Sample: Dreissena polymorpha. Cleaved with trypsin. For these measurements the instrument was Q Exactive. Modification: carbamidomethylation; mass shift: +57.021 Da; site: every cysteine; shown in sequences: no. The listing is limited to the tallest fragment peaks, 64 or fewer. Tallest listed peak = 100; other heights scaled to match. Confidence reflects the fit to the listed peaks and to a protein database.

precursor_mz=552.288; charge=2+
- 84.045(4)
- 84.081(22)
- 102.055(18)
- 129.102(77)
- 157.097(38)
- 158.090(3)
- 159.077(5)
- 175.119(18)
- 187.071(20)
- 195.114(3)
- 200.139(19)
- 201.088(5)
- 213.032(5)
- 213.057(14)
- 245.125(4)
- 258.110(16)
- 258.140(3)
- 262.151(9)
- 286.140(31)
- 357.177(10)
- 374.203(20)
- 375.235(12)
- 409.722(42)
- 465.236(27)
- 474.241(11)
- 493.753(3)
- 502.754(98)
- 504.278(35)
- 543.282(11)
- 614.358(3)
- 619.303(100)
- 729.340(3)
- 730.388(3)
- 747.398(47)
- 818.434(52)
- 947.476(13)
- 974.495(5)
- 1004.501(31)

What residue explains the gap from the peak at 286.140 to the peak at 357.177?
That is a gap of 71.037, so it matches alanine (A) (residue mass 71.037).

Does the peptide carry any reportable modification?
No, none.

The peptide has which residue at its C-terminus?
That is arginine (R).

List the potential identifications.
VGEAKDELSR
Certainty: very high

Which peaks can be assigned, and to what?
y1+ +R = 175.119 | y2+ +S = 262.151 | y3+ +L = 375.235 | y4+ +E = 504.278 | y5+ +D = 619.303 | y6+ +K = 747.398 | y6++ = 374.203 | y7+ +A = 818.434 | y7++ = 409.722 | y8+ +E = 947.476 | y8++ = 474.241 | y9+ +G = 1004.501 | y9++ = 502.754 | b2+ +VG = 157.097 | b3+ +E = 286.140 | b4+ +A = 357.177 | b7+ +KDE = 729.340 | b9++ +LS = 465.236 | y1-NH3+ = 158.090 | y2-NH3+ = 245.125 | y9-H2O++ = 493.753 | a2+ = 129.102 | precursor-H2O++ = 543.282 | int(GE-CO) = 159.077 | int(GE) = 187.071 | int(AK) = 200.139 | int(EA) = 201.088 | int(GEA) = 258.110 | Imm-E-H2O = 84.045 | Imm-K-NH3 = 84.081 | Imm-E = 102.055